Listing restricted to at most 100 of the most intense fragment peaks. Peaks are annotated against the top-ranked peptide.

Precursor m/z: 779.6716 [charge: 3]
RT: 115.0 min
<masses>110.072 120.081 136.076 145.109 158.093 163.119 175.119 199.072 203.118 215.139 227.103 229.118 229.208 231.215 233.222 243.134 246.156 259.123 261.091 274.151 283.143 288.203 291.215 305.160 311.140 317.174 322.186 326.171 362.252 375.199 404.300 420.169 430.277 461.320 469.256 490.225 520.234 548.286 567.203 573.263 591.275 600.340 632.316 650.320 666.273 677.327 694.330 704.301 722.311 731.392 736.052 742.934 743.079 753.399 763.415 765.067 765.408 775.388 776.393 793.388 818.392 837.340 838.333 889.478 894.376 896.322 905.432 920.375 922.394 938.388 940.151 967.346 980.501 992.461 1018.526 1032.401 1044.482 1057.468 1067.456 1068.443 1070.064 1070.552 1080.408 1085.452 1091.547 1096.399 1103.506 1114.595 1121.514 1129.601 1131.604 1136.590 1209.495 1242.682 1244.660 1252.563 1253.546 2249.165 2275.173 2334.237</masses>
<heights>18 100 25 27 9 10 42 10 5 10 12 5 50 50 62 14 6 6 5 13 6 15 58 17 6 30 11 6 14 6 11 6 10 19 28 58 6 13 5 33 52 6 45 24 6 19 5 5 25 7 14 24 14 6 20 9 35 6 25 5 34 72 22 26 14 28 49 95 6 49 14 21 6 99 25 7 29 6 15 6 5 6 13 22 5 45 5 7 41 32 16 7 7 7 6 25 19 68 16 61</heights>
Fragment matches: 175.119 (y_1 +R), 322.186 (y_2 +F), 469.256 (y_3 +F), 632.316 (y_4 +Y), 818.392 (y_5 +W), 905.432 (y_6 +S), 992.461 (y_7 +S), 1121.514 (y_8 +E), 1252.563 (y_9 +M), 274.151 (b_1 +(itraq4)-E), 375.199 (b_2 +T), 490.225 (b_3 +D), 591.275 (b_4 +T), 722.311 (b_5 +M), 837.340 (b_6 +D), 938.388 (b_7 +T), 1085.452 (b_8 +F), 158.093 (y_1-NH3), 305.160 (y_2-NH3), 1103.506 (y_8-H2O), 573.263 (b_4-H2O), 704.301 (b_5-H2O), 920.375 (b_7-H2O), 1067.456 (b_8-H2O), 246.156 (a_1), 261.091 (int(ME)), 283.143 (int(YF-CO)), 311.140 (int(YF)), 120.081 (Imm-F), 136.076 (Imm-Y), 145.109 (cleaved tag)
Top hit: (itraq4)-ETDTMDTFMESSWYFFR
How sure: 99%
Matched intensity: 46% | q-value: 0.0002 | Measured neutral mass: 2335.993 Da

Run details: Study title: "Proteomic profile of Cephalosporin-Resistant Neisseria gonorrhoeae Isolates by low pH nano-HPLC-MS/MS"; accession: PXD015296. organism=Neisseria gonorrhoeae. Experimental condition: material: cells; medium: GC agar; time: 20 h growth; extract: whole-cell lysate, tryptic peptides; itraq channels: reference strain ATCC 49226 (114) and three cephalosporin-resistant clinical isolates (115, 116, 117). Proteins were proteolysed with trypsin. Spectra were acquired on Q Exactive.